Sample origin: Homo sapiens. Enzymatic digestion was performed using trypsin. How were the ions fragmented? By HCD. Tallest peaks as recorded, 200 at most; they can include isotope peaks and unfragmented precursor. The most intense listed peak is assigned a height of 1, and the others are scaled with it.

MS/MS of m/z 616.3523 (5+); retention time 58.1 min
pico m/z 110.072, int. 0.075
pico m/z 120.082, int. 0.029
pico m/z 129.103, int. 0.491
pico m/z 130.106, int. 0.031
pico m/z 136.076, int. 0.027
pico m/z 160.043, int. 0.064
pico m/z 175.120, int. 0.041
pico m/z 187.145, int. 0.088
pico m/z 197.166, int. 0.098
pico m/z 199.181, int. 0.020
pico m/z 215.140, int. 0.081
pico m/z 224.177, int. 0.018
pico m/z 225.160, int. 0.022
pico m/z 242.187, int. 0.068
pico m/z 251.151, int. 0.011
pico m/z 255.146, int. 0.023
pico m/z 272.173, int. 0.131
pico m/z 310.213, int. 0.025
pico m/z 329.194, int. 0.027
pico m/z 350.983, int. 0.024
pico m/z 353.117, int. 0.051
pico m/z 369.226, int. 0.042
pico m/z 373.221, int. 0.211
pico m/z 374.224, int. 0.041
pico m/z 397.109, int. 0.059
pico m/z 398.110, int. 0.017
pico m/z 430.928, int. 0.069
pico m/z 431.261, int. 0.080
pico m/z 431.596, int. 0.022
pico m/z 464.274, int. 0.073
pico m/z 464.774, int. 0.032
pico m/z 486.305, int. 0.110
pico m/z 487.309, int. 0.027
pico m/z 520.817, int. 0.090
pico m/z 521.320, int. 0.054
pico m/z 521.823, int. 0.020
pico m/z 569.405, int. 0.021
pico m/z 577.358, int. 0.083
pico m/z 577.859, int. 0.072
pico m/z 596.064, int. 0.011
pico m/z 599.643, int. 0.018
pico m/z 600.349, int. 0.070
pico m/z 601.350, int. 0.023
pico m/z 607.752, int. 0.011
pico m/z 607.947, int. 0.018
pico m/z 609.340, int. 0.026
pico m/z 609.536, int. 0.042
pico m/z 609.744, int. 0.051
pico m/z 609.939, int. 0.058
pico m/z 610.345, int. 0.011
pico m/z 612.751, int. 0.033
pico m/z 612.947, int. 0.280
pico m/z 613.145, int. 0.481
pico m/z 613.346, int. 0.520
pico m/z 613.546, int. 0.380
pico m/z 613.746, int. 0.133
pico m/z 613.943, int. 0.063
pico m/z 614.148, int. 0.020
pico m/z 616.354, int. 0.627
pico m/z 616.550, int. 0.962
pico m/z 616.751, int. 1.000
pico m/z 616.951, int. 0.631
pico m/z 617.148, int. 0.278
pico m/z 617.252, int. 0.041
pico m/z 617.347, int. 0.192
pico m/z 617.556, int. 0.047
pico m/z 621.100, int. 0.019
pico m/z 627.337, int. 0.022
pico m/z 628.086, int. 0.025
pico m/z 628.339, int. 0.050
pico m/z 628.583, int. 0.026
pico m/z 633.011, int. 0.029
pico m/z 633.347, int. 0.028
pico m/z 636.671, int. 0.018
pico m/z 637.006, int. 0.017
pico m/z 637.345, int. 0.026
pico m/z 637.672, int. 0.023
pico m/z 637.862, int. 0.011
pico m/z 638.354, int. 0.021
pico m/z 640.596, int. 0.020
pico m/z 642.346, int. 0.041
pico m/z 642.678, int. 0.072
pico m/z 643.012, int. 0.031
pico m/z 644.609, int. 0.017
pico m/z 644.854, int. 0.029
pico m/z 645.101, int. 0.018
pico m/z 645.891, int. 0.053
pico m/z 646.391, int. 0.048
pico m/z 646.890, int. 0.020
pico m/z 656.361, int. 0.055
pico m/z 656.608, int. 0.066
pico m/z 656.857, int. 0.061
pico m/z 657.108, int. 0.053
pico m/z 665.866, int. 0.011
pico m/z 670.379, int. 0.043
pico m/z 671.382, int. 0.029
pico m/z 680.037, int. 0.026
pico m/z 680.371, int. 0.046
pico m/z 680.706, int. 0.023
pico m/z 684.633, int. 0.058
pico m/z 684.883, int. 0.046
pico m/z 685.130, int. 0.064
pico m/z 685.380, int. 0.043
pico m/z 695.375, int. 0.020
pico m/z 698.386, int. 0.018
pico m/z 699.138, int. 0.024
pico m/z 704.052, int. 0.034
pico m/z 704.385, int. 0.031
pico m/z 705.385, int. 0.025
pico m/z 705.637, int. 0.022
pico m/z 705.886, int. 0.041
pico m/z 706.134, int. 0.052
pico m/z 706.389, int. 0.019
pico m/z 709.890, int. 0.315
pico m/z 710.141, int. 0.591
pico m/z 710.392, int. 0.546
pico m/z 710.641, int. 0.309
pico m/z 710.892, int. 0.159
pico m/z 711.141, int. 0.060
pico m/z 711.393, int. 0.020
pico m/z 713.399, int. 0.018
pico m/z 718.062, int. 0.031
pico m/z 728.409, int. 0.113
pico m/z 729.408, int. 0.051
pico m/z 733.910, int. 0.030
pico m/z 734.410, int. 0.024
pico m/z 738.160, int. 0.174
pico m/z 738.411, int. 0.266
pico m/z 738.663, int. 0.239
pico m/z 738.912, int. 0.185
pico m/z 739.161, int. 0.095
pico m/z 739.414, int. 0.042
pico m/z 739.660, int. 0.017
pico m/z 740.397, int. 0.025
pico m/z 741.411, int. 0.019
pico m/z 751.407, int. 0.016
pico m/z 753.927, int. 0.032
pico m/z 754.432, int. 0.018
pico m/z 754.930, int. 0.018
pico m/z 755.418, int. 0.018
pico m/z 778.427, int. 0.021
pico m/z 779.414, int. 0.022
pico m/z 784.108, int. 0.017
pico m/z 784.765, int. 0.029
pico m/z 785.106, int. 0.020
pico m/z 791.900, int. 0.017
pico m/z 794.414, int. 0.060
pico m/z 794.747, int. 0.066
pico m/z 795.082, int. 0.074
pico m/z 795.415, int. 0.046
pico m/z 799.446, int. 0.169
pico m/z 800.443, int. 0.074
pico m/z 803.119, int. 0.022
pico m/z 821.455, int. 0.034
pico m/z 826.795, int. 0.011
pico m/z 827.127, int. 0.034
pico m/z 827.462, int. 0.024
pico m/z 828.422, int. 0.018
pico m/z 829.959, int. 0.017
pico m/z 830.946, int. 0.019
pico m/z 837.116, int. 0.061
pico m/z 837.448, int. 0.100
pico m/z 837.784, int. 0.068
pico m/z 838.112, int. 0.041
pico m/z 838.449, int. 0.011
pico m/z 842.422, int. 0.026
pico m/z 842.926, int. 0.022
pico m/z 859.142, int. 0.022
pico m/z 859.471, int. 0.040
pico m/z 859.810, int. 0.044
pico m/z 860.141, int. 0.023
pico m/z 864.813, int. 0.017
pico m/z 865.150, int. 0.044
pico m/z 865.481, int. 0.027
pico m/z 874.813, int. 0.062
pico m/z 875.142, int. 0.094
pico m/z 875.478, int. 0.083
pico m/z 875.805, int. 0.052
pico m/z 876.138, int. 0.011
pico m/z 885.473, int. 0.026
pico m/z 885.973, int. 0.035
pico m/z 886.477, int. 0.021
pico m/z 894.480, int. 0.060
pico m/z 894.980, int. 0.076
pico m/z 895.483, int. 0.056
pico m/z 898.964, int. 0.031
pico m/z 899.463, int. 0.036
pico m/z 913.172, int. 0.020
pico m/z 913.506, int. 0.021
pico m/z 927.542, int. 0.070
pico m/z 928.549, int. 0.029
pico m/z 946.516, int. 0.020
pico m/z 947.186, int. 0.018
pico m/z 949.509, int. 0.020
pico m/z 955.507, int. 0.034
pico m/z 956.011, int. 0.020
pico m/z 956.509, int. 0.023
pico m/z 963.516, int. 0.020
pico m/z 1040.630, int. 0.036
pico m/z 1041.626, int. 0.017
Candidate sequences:
1. KITLLKYFRNYMSEHLLKAGANITPR	confident
Modified residues: none
Molecular formula: C141H229N39O36S
Calculated monoisotopic mass: 3076.7008 Da
Mass error: +7.9 ppm
Protein: Serine/threonine-protein kinase PLK1 (PLK1, P53350)
Protein positions: 475-500
Measured neutral mass: 3076.725 Da
Residues whose order the peaks leave open: K1-I2, T3-L4, Y7-M12
Assigned peaks: y1 (175.120); y2 (272.173); y3 (373.221); y4 (486.305); y5 (600.349); y7 (728.409); y8 (799.446); y9 (927.542); y9²⁺ (464.274); y10 (1040.630); y10²⁺ (520.817); y11²⁺ (577.358); y12²⁺ (645.891); y12³⁺ (430.928); y14²⁺ (753.927); y20³⁺ (794.414); y21³⁺ (837.116); y22³⁺ (874.813); b2 (242.187); b5 (569.405); b13²⁺ (829.959); b14²⁺ (894.480); b15³⁺ (642.346); b16³⁺ (680.037); b19³⁺ (784.108); b20³⁺ (803.119); b21³⁺ (826.795); b22³⁺ (864.813); y2-NH3 (255.146); y7-H2O (710.392); b2-H2O (224.177); b2-NH3 (225.160); b13-NH3²⁺ (821.455); b14-H2O²⁺ (885.473); b14-NH3²⁺ (885.973); precursor-H2O⁵⁺ (612.751); precursor-NH3⁵⁺ (612.947); precursor⁵⁺ (616.354); immonium H (110.072); immonium F (120.082); immonium Y (136.076); y3 iso1 (374.224); y12³⁺ iso1 (431.261); y12³⁺ iso2 (431.596); y9²⁺ iso1 (464.774); y4 iso1 (487.309); y10²⁺ iso1 (521.320); y10²⁺ iso2 (521.823); y11²⁺ iso1 (577.859); y5 iso1 (601.350); precursor-NH3⁵⁺ iso1 (613.145); precursor-NH3⁵⁺ iso2 (613.346); precursor-NH3⁵⁺ iso3 (613.546); precursor⁵⁺ iso1 (616.550); precursor⁵⁺ iso2 (616.751); precursor⁵⁺ iso3 (616.951); b15³⁺ iso1 (642.678); b15³⁺ iso2 (643.012); y12²⁺ iso1 (646.391); y12²⁺ iso2 (646.890); b16³⁺ iso1 (680.371); b16³⁺ iso2 (680.706); y7 iso1 (729.408); y14²⁺ iso1 (754.432); y14²⁺ iso2 (754.930); y20³⁺ iso1 (794.747); y20³⁺ iso2 (795.082); y20³⁺ iso3 (795.415); y8 iso1 (800.443); y21³⁺ iso1 (837.448); y21³⁺ iso2 (837.784); y21³⁺ iso3 (838.112); b22³⁺ iso1 (865.150); b22³⁺ iso2 (865.481); y22³⁺ iso1 (875.142); y22³⁺ iso2 (875.478); y22³⁺ iso3 (875.805); b14-NH3²⁺ iso1 (886.477); b14²⁺ iso1 (894.980); b14²⁺ iso2 (895.483); y9 iso1 (928.549); y10 iso1 (1041.626)